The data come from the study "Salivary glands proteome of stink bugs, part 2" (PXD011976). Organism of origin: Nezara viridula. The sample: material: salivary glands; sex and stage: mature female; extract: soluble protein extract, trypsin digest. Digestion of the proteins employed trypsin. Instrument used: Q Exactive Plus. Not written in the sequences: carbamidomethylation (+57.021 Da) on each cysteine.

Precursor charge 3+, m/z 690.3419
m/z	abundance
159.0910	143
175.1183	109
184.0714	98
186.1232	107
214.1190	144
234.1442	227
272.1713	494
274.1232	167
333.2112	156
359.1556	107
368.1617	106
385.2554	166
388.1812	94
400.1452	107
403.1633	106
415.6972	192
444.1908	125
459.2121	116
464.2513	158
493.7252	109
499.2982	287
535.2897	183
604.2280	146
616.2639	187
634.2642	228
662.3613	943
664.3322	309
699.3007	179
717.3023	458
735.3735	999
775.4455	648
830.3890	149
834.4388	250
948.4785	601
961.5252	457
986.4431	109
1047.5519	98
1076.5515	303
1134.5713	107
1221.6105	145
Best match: ICCTVTISSVNVAEAMVSK (firm, 99%)
Mods: only the fixed ones | Monoisotopic mass: 2068.0003 Da | Error: +1.7 ppm | Explained intensity: 50% | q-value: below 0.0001 | Neutral mass: 2068.004 Da
Peaks accounted for: VN-CO internal (186.12), VN internal (214.12), y2 (234.14), b2 (274.12), y3 (333.21), SSVN internal (388.18), AEAM internal (403.16), y4 (464.25), y5 (535.29), b5-H2O (616.26), b5 (634.26), y6 (664.33), b6-H2O (717.30), y7 (735.37), b7-H2O (830.39), y8 (834.44), y9 (948.48), y10 (1047.55), y11 (1134.57), y12 (1221.61)